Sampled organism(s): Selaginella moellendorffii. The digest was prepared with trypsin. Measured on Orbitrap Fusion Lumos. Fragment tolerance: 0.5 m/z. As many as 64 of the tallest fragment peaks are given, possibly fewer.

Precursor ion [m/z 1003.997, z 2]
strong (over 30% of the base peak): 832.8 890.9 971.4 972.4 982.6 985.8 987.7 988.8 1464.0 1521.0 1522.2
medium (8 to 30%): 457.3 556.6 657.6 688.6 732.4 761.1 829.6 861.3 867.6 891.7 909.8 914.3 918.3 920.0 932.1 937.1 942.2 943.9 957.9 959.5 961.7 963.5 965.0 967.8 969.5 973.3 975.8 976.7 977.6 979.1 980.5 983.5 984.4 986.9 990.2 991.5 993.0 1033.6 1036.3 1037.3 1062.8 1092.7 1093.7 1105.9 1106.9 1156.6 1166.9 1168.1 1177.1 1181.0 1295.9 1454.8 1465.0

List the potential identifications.
TATNVGPADSTYTATVNAPR, 99%

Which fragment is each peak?
y4 (457.3); y5 (556.6); y6 (657.6); y15²⁺ (761.1); y8 (829.6); y18²⁺ (918.3); y9-NH3 (975.8); y9 (993.0); y10 (1093.7); y11 (1181.0); y12 (1295.9); y14 (1464.0); y14 M+1 (1465.0); y15 (1521.0); y15 M+1 (1522.2)

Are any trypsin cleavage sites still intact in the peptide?
None present.

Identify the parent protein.
Uncharacterized protein (SELMODRAFT_439868, D8R7X0), residues 676 to 695.

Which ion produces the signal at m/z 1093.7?
Assignment for m/z 1093.7: y10, i.e. the last 10 residues (TYTATVNAPR), charge 1+.